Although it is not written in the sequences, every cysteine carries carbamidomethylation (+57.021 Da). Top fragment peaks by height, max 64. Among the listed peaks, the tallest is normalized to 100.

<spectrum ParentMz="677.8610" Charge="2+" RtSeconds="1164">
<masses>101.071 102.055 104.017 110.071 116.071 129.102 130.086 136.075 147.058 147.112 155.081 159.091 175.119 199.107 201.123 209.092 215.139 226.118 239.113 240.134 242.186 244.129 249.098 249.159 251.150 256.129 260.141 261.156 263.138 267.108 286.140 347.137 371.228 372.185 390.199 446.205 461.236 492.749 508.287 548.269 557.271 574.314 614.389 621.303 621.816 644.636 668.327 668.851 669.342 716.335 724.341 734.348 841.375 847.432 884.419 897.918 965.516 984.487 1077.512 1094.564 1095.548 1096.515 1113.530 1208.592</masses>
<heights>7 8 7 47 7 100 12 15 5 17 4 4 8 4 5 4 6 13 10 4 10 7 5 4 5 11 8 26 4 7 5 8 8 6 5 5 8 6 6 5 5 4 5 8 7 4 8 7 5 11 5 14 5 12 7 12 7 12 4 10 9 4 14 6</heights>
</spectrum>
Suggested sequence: LKEHLCLAENK
Posterior probability: 99%
Other possibilities: none
Mods: only the fixed ones; Formula: C58H99N17O18S; Calculated monoisotopic mass: 1353.7075 Da; Intensity explained: 66%; Bonds covered: 9 of 10; From protein: Testis-specific gene 10 protein (TSGA10, Q9BZW7); Neutral mass: 1353.707 Da; Order taken from the database: L1-K2
Matched peaks: imm. E 102.055, imm. H 110.071, y1-H2O+ 129.102, y1-NH3+ 130.086, y1+ 147.112, internal EH-CO 239.113, b2+ 242.186, y2-NH3+ 244.129, internal EH-H2O 249.098, internal HL 251.150, y2+ 261.156, internal EH 267.108, b3+ 371.228, y3-H2O+ 372.185, y3+ 390.199, y4+ 461.236, y8++ 492.749, b4+ 508.287, y9-H2O++ 548.269, y9++ 557.271, y5+ 574.314, parent-H2O++ 668.851, parent-NH3++ 669.342, y6-H2O+ 716.335, y6+ 734.348, y7+ 847.432, b8+ 965.516, y8+ 984.487, b9+ 1094.564, y9-NH3+ 1096.515, y9+ 1113.530, b10+ 1208.592

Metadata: The sample originates from Homo sapiens. Experimental condition: material: ejaculated spermatozoa. MS2 fragmentation method: HCD.